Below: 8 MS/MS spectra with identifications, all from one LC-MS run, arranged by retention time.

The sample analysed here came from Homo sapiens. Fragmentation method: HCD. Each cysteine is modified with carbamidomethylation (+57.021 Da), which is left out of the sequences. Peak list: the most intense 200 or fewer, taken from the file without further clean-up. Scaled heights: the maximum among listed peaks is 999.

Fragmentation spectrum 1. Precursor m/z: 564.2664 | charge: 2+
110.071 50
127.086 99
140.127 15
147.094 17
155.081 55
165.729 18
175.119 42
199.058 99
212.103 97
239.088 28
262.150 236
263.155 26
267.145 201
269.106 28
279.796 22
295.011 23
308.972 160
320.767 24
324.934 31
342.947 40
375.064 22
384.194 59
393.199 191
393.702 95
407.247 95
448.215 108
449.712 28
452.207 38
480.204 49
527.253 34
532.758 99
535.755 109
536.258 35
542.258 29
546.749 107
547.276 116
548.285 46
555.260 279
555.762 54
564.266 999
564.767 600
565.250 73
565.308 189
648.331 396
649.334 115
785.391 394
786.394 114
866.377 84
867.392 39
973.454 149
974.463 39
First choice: GPGMHTVGESR (very high)
Theoretical neutral mass: 1126.5189 Da
Intensity explained: 77%
Taxon: Homo sapiens
Fragment matches:
564.266 parent++
564.767 parent++ iso1
648.331 y6+
785.391 y7+
555.260 parent-H2O++
262.150 y2+
393.199 y7++
973.454 y9+
547.276 y5+
649.334 y6+ iso1
786.394 y7+ iso1
535.755 y10++
448.215 y4+
127.086 a2+
212.103 b3+
393.702 y7++ iso1
866.377 b9+
384.194 y7-H2O++
155.081 b2+
555.762 parent-H2O++ iso1
110.071 immonium H
480.204 b5+
175.119 y1+
974.463 y9+ iso1
452.207 a5+
536.258 y10++ iso1
269.106 internal MH
449.712 y8-H2O++
263.155 y2+ iso1

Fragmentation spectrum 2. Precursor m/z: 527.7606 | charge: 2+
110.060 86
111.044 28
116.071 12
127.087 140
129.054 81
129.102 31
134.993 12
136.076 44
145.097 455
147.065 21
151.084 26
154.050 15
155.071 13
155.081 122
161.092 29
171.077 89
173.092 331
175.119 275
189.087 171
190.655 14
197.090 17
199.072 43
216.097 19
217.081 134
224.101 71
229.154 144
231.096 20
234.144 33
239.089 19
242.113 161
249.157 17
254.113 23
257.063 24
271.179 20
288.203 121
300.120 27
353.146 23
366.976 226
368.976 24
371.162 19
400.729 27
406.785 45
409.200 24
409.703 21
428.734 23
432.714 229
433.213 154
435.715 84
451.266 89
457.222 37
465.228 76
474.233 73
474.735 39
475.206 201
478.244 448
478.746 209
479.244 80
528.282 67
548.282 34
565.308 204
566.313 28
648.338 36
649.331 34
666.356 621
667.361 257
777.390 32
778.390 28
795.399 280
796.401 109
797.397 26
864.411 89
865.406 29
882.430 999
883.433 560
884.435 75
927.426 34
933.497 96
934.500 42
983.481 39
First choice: ATSETNYIR (very high)
Theoretical neutral mass: 1053.5091 Da
Intensity explained: 67%
Taxon: Homo sapiens
Fragment matches:
882.430 y7+
666.356 y5+
883.433 y7+ iso1
145.097 a2+
173.092 b2+
795.399 y6+
175.119 y1+
667.361 y5+ iso1
432.714 y7-H2O++
565.308 y4+
189.087 internal TS
242.113 b3-H2O+
433.213 y7-H2O++ iso1
217.081 internal SE
155.081 b2-H2O+
288.203 y2+
796.401 y6+ iso1
171.077 internal TS-H2O
451.266 y3+
884.435 y7+ iso2
136.076 immonium Y
199.072 internal SE-H2O
983.481 y8+
548.282 y4-NH3+
649.331 y5-NH3+
777.390 y6-H2O+
161.092 internal TS-CO
566.313 y4+ iso1
778.390 y6-H2O+ iso1
797.397 y6+ iso2
271.179 y2-NH3+
231.096 internal ET
216.097 internal TN

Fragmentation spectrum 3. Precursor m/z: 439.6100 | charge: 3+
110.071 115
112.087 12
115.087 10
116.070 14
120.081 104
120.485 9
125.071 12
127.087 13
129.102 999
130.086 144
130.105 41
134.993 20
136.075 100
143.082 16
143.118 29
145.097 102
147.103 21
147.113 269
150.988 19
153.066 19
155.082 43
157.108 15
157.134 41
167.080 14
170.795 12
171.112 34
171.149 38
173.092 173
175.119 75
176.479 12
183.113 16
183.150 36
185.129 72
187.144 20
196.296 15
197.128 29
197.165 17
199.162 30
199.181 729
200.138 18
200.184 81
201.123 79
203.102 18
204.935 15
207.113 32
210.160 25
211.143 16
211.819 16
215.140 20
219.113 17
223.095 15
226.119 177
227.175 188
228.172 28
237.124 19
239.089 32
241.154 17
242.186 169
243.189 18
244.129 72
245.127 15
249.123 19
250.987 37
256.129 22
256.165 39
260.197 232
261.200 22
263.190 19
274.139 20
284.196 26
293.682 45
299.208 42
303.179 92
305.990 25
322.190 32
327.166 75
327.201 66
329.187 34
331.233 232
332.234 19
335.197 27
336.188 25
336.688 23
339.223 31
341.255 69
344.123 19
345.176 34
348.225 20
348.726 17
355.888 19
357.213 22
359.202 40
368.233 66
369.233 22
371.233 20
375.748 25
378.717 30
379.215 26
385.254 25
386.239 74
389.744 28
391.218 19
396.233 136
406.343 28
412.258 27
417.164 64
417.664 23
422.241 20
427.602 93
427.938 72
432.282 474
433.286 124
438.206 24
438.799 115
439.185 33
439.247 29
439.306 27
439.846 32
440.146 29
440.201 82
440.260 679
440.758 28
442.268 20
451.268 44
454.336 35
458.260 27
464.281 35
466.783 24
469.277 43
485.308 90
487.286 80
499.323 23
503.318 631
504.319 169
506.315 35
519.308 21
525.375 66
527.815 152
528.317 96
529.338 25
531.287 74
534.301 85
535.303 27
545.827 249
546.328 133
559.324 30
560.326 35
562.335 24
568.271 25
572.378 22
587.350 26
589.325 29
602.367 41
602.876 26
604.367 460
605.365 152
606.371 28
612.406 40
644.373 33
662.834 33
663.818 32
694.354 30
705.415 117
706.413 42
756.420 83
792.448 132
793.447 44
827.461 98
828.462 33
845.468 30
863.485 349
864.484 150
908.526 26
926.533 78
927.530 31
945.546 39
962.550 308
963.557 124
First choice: LIKVASTTATALK (very high)
Theoretical neutral mass: 1315.8075 Da
Intensity explained: 62%
Taxon: Homo sapiens
Fragment matches:
129.102 y1-H2O+
199.181 a2+
503.318 y5+
432.282 y4+
604.367 y6+
863.485 y9+
962.550 y10+
147.113 y1+
545.827 y11++
260.197 y2+
331.233 y3+
227.175 b2+
226.119 internal ATA-H2O
173.092 internal TA
242.186 y2-H2O+
504.319 y5+ iso1
605.365 y6+ iso1
864.484 y9+ iso1
130.086 y1-NH3+
546.328 y11++ iso1
792.448 y8+
433.286 y4+ iso1
963.557 y10+ iso1
705.415 y7+
145.097 internal TA-CO
485.308 y5-H2O+
200.184 a2+ iso1
386.239 internal KVAS
185.129 internal AL
244.129 internal ATA
341.255 internal IKV
525.375 b5+
293.682 y6-H2O++
793.447 y8+ iso1
155.082 internal TA-H2O
706.413 y7+ iso1
299.208 internal KVA
602.367 y12++
130.105 y1-H2O+ iso1
157.134 internal AL-CO
612.406 b6+
454.336 b4+
345.176 internal TATA
171.112 internal VA
845.468 y9-H2O+
143.118 internal VA-CO
606.371 y6+ iso2
228.172 internal KV
256.129 internal TTA-H2O
357.213 internal ATAL
261.200 y2+ iso1
274.139 internal TTA
348.225 b7-H2O++
332.234 y3+ iso1
263.190 b5++
243.189 y2-H2O+ iso1
203.102 internal TT
348.726 b7-H2O++ iso1

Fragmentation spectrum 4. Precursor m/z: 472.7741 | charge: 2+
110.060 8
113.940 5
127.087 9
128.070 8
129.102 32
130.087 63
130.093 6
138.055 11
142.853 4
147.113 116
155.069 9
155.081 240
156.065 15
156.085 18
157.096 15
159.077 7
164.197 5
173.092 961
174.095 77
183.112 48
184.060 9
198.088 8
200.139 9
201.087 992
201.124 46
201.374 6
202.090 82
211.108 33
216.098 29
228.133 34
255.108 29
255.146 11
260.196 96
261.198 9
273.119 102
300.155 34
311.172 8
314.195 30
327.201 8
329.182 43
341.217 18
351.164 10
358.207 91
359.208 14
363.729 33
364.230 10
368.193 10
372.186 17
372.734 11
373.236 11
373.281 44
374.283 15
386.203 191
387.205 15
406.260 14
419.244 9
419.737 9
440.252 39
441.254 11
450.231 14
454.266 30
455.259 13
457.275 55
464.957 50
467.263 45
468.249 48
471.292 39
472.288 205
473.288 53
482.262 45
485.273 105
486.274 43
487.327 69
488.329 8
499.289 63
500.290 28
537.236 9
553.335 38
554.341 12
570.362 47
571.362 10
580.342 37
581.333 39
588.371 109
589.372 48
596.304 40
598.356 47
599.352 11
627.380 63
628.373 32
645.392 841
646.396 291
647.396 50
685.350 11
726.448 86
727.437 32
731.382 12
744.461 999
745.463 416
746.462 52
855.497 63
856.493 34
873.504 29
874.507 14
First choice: AEVGTNLIK (very high)
Theoretical neutral mass: 943.5338 Da
Intensity explained: 78%
Taxon: Homo sapiens
Fragment matches:
744.461 y7+
201.087 b2+
173.092 a2+
645.392 y6+
745.463 y7+ iso1
646.396 y6+ iso1
386.203 internal GTNL
147.113 y1+
588.371 y5+
273.119 internal GTN
260.196 y2+
726.448 y7-H2O+
202.090 b2+ iso1
174.095 a2+ iso1
487.327 y4+
627.380 y6-H2O+
130.087 y1-NH3+
855.497 y8-H2O+
746.462 y7+ iso2
647.396 y6+ iso2
589.372 y5+ iso1
570.362 y5-H2O+
373.281 y3+
329.182 internal TNL
300.155 b3+
856.493 y8-H2O+ iso1
228.133 internal NL
363.729 y7-H2O++
129.102 y1-H2O+
727.437 y7-NH3+
314.195 y6-H2O++
216.098 internal TN
255.108 internal GTN-H2O
873.504 y8+
341.217 internal NLI
372.186 internal VGTN
374.283 y3+ iso1
157.096 internal VG
387.205 internal GTNL iso1
874.507 y8+ iso1
685.350 b7+
372.734 y7++
364.230 y7-H2O++ iso1
571.362 y5-H2O+ iso1
261.198 y2+ iso1
200.139 internal NL-CO
488.329 y4+ iso1
198.088 internal TN-H2O
311.172 internal TNL-H2O
159.077 internal GT

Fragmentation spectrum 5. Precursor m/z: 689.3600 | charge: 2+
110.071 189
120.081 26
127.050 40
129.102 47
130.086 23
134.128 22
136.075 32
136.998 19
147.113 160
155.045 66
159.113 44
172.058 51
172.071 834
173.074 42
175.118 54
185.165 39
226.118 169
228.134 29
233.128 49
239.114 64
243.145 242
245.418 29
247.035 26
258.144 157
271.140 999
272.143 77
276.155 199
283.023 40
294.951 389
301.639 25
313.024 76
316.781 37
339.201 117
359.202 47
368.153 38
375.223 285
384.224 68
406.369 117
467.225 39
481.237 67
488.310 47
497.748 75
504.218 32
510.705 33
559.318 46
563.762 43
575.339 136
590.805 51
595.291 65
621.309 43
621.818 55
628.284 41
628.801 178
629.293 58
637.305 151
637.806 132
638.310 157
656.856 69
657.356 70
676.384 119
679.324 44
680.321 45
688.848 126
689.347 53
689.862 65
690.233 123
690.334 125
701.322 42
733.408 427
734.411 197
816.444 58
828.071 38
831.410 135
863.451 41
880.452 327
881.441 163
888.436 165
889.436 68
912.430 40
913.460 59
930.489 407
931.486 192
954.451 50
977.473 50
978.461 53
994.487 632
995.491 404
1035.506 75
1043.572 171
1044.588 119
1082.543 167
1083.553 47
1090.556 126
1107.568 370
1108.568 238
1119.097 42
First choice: GNVLNM[Oxidation]GTSIVEK (high)
Theoretical neutral mass: 1376.6970 Da
Intensity explained: 56%
Taxon: Homo sapiens
Fragment matches:
271.140 b3+
172.071 b2+
994.487 y9+
733.408 y7+
930.489 y9-CH4SO+
995.491 y9+ iso1
1107.568 y10+
375.223 y3+
243.145 a3+
1108.568 y10+ iso1
276.155 y2+
734.411 y7+ iso1
931.486 y9-CH4SO+ iso1
1043.572 y10-CH4SO+
147.113 y1+
258.144 y2-H2O+
575.339 y5+
676.384 y6+
272.143 b3+ iso1
497.748 y9++
657.356 parent-CH4SO++
384.224 b4+
481.237 b5-NH3+
155.045 b2-NH3+
816.444 y8-CH4SO+
129.102 y1-H2O+
488.310 y4+
173.074 b2+ iso1
228.134 internal LN
130.086 y1-NH3+

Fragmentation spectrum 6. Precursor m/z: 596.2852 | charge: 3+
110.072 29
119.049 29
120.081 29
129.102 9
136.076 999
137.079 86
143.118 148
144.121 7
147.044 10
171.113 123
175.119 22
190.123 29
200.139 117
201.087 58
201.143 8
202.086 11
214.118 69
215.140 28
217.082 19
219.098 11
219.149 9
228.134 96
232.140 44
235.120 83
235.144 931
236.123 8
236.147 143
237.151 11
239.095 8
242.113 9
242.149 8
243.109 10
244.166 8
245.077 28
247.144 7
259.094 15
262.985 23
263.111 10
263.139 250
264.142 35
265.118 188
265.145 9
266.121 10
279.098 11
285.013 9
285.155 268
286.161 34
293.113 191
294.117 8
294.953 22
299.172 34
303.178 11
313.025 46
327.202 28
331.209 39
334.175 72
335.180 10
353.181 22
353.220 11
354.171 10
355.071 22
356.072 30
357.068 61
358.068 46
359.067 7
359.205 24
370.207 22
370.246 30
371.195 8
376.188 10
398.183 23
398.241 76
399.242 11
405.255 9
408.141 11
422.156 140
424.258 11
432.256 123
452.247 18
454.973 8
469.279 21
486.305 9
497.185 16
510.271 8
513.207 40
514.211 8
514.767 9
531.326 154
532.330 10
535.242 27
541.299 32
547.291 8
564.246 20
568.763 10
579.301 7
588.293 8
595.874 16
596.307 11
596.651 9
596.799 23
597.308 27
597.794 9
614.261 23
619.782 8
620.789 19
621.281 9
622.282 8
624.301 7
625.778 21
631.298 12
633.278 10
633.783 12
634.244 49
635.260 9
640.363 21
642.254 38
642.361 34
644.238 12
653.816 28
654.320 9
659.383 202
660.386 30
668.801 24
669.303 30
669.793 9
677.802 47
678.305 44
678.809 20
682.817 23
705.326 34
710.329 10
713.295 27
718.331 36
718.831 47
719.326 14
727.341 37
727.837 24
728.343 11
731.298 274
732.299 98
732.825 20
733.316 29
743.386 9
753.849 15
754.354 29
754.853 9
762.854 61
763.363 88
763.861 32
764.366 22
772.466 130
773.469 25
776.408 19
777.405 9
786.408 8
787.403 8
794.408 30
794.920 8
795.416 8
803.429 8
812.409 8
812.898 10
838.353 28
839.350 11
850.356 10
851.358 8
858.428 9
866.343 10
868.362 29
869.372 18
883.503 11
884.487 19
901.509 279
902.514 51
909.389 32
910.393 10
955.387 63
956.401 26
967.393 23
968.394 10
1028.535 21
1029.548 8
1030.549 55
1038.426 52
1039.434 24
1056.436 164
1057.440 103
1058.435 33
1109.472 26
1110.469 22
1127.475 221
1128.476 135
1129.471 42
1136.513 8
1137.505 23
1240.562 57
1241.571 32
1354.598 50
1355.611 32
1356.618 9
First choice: YVAVNLATSHPHYDEA (very high)
Theoretical neutral mass: 1785.8322 Da
Intensity explained: 65%
Taxon: Homo sapiens
Fragment matches:
136.076 immonium Y
235.144 a2+
731.298 y6+
285.155 internal AVN
263.139 b2+
1127.475 y10+
1056.436 y9+
143.118 internal VA-CO
236.147 a2+ iso1
1128.476 y10+ iso1
171.113 internal VA
200.139 internal NL-CO
1057.440 y9+ iso1
732.299 y6+ iso1
228.134 internal NL
763.363 y14++ iso1
137.079 immonium Y iso1
235.120 internal HP
398.241 internal AVNL
334.175 b3+
214.118 internal VN
955.387 y8+
762.854 y14++
201.087 y2-H2O+
1240.562 y11+
1038.426 y9-H2O+
1354.598 y12+
634.244 y5+
677.802 y12++
718.831 y13-NH3++
678.305 y12++ iso1
1129.471 y10+ iso2
513.207 internal PHYD
642.254 internal PHYDE
727.341 y13++
718.331 y13-H2O++
264.142 b2+ iso1
299.172 internal NLA
286.161 internal AVN iso1
642.361 b6-H2O+
1058.435 y9+ iso2
1355.611 y12+ iso1
1241.571 y11+ iso1
763.861 y14++ iso2
669.303 y12-H2O++ iso1
868.362 y7+
110.072 immonium H
245.077 internal DE
327.202 internal VNL
713.295 y6-H2O+
535.242 internal HPHY
1109.472 y10-H2O+
668.801 y12-H2O++
1039.434 y9-H2O+ iso1
727.837 y13++ iso1
398.183 internal PHY
1110.469 y10-H2O+ iso1
764.366 y14++ iso3
564.246 y10++
678.809 y12++ iso2
620.789 y11++
217.082 internal DE-CO
869.372 y7+ iso1
497.185 y4+
753.849 y14-H2O++
719.326 y13-NH3++ iso1
237.151 a2+ iso2
728.343 y13++ iso2
399.242 internal AVNL iso1
408.141 internal YDE
219.098 y2+
279.098 internal YD
850.356 y7-H2O+
335.180 b3+ iso1
265.145 b2+ iso2
1356.618 y12+ iso2
201.143 internal NL-CO iso1
236.123 internal HP iso1
514.211 internal PHYD iso1
547.291 b5+
851.358 y7-H2O+ iso1
144.121 internal VA-CO iso1

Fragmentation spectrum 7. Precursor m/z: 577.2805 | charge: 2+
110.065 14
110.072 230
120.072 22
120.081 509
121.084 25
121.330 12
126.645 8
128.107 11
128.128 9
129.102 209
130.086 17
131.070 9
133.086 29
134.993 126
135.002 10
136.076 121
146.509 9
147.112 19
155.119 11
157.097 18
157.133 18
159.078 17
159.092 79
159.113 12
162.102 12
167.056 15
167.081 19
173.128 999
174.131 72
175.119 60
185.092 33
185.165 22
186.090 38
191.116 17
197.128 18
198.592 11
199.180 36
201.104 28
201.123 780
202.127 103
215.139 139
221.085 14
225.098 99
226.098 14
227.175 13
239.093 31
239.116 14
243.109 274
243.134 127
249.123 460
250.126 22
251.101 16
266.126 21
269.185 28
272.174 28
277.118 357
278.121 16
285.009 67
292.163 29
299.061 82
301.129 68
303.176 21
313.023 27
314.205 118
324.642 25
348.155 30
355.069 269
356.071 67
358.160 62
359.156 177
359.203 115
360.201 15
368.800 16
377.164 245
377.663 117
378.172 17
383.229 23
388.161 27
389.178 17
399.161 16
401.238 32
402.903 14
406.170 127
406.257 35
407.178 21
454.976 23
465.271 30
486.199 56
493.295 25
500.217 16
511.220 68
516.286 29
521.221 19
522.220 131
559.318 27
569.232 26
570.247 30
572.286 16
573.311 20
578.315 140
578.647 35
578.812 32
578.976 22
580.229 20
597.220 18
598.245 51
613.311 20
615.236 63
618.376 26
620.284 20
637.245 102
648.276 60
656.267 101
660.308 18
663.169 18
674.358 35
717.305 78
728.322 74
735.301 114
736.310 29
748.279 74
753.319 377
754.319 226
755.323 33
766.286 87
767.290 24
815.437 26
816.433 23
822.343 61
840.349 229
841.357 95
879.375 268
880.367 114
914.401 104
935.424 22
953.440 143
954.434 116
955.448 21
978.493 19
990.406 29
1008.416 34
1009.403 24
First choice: SLLSPSYYHS (very high)
Theoretical neutral mass: 1152.5451 Da
Intensity explained: 47%
Taxon: Homo sapiens
Fragment matches:
173.128 a2+
201.123 b2+
753.319 y6+
243.109 y2+
377.164 y6++
110.072 immonium H
840.349 y7+
754.319 y6+ iso1
953.440 y8+
406.170 y3+
136.076 immonium Y
314.205 b3+
377.663 y6++ iso1
735.301 y6-H2O+
202.127 b2+ iso1
656.267 y5+
225.098 y2-H2O+
841.357 y7+ iso1
174.131 a2+ iso1
301.129 internal YH
511.220 internal PSYY
822.343 y7-H2O+
648.276 internal PSYYH
199.180 internal LL-CO
755.323 y6+ iso2
185.092 internal SP
401.238 b4+
348.155 internal PSY
736.310 y6-H2O+ iso1
388.161 y3-H2O+
569.232 y4+
383.229 b4-H2O+
935.424 y8-H2O+
167.081 internal SP-H2O
157.097 internal SP-CO
251.101 internal SY
227.175 internal LL

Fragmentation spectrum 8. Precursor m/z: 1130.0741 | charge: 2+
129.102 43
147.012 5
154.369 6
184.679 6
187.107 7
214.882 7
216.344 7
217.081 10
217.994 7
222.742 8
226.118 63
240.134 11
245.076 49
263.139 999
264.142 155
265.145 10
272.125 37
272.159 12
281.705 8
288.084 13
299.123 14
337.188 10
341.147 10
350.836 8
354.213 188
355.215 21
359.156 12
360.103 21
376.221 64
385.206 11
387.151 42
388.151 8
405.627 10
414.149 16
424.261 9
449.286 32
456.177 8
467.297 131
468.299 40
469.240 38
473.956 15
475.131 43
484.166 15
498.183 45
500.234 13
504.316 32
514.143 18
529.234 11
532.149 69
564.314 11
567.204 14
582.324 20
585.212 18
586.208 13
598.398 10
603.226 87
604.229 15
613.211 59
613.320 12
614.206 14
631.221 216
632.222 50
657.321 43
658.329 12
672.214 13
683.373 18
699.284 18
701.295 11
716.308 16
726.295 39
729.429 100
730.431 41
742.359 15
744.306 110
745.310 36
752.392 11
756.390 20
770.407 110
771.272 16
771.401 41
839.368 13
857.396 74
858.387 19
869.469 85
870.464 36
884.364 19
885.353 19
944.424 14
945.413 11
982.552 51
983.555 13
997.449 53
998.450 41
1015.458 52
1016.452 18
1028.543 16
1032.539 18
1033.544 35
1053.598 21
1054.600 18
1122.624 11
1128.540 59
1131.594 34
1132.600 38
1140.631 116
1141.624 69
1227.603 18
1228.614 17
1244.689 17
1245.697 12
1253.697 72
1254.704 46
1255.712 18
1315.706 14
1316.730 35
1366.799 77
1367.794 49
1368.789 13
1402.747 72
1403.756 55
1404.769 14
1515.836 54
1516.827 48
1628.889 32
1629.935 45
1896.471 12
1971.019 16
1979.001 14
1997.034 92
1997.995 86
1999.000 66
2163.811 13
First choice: DEDDGVILSAIVSTDPQKLPF (very high)
Theoretical neutral mass: 2258.1318 Da
Intensity explained: 64%
Taxon: Homo sapiens
Fragment matches:
263.139 y2+
631.221 b6+
354.213 internal PQK
264.142 y2+ iso1
467.297 internal PQKL
744.306 b7+
729.429 y6+
1997.034 b19+
603.226 a6+
857.396 b8+
1402.747 y13+
532.149 b5+
376.221 y3+
226.118 internal PQ
613.211 b6-H2O+
1403.756 y13+ iso1
1515.836 y14+
997.449 b10-H2O+
1015.458 b10+
632.222 b6+ iso1
245.076 b2+
1516.827 y14+ iso1
475.131 b4+
387.151 internal DDGV
998.450 b10-H2O+ iso1
730.431 y6+ iso1
468.299 internal PQKL iso1
726.295 b7-H2O+
469.240 internal DPQK
272.125 internal DGV
745.310 b7+ iso1
504.316 y4+
360.103 b3+
355.215 internal PQK iso1
1032.539 y9+
1016.452 b10+ iso1
514.143 b5-H2O+
1227.603 b12+
1244.689 y11+
1228.614 b12+ iso1
716.308 a7+
604.229 a6+ iso1
944.424 b9+
1315.706 y12+
1404.769 y13+ iso2
1979.001 b19-H2O+
839.368 b8-H2O+
288.084 internal DDG
1245.697 y11+ iso1
272.159 internal LSA
385.206 internal DGVI
341.147 internal DPQ
217.081 a2+
265.145 y2+ iso2
388.151 internal DDGV iso1
187.107 internal VS